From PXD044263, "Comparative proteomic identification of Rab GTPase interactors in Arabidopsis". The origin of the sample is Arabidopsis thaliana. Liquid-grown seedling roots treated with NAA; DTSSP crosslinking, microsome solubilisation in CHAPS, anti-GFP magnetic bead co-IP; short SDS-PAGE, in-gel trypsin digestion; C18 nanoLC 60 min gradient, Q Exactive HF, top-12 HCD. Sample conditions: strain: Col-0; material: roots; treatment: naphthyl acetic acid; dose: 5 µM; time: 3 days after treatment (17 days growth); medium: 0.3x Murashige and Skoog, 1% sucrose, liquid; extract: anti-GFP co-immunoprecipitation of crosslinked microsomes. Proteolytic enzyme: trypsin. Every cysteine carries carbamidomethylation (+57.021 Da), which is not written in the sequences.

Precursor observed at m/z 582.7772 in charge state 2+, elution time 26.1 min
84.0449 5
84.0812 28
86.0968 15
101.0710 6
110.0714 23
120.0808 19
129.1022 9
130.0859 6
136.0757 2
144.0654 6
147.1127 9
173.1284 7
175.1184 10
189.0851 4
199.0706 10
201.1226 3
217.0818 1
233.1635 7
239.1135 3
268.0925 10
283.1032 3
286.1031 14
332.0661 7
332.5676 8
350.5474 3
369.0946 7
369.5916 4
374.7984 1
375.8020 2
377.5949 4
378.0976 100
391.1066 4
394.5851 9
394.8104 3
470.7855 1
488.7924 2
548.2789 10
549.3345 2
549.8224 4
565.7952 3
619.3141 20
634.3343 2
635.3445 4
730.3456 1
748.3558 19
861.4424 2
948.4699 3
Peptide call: DTSLEAGTQSR [very high, 99%]
PTMs: none; Formula: C45H77N15O21; Share of listed intensity explained: 29%; Backbone bonds with an ion: 6 of 10; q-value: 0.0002; Measured neutral mass: 1163.540 Da; Order not fixed by the main ion series: D1-T2, G7-S10
Fragment ions: 84.0449 -> Imm-E-H2O | 86.0968 -> Imm-L/I | 101.0710 -> Imm-Q | 175.1184 -> y1 | 189.0851 -> a2 | 199.0706 -> b2-H2O | 217.0818 -> b2 | 286.1031 -> b3-H2O | 548.2789 -> y5 | 619.3141 -> y6 | 730.3456 -> y7-H2O | 748.3558 -> y7 | 861.4424 -> y8 | 948.4699 -> y9